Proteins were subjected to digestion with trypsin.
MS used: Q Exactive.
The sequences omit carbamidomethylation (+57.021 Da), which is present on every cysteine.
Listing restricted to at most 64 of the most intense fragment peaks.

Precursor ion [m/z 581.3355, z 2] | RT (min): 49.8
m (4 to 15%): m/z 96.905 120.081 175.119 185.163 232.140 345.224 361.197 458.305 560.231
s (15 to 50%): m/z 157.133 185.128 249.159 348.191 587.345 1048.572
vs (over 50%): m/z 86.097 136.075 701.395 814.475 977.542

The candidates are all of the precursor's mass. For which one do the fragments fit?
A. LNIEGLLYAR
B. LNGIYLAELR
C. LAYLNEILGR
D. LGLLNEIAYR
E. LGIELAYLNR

LAYLNEILGR, option C.

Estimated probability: 0.99
Explained peaks: 86.097 is imm L/I, 136.075 is imm Y, 157.133 is a2, 175.119 is y1, 185.128 is b2, 232.140 is y2, 345.224 is y3, 348.191 is b3, 458.305 is y4, 587.345 is y5, 701.395 is y6, 814.475 is y7, 977.542 is y8, 1048.572 is y9